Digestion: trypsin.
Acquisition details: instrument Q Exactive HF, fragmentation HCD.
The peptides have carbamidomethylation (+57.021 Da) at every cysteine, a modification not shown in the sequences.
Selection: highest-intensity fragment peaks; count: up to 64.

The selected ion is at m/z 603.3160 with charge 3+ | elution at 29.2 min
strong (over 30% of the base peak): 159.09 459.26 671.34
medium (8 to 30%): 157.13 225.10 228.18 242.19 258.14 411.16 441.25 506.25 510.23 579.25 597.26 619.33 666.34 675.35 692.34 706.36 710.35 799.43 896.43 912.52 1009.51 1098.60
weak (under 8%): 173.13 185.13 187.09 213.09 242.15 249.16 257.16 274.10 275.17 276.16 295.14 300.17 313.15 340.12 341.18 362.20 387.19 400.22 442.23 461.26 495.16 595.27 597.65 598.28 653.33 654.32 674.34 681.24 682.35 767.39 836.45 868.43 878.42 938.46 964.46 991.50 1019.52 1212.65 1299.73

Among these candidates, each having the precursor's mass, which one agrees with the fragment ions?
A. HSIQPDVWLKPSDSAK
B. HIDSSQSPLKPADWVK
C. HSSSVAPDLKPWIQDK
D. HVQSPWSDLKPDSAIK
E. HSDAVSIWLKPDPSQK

HSDAVSIWLKPDPSQK (E).

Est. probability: 99%
Fragment ions:
- W immonium, 159.09
- int PD, 213.09
- b2, 225.10
- int LK, 242.19
- y2-H2O, 257.16
- y2-NH3, 258.14
- int SDA, 274.10
- y2, 275.17
- int PSQ-H2O, 295.14
- int IW, 300.17
- int PSQ, 313.15
- b3, 340.12
- int KPD, 341.18
- y3, 362.20
- y7^2+, 400.22
- b4, 411.16
- y4-H2O, 441.25
- y4-NH3, 442.23
- y4, 459.26
- b5, 510.23
- b6-H2O, 579.25
- b6, 597.26
- precursor-NH3^3+, 597.65
- y6-H2O, 653.33
- y6-NH3, 654.32
- b12-H2O^2+, 666.34
- y6, 671.34
- b12^2+, 675.35
- a7, 682.35
- b7-H2O, 692.34
- b7, 710.35
- b14^2+, 767.39
- y7, 799.43
- a8, 868.43
- b8-H2O, 878.42
- b8, 896.43
- y8, 912.52
- b9-H2O, 991.50
- b9, 1009.51
- y9, 1098.60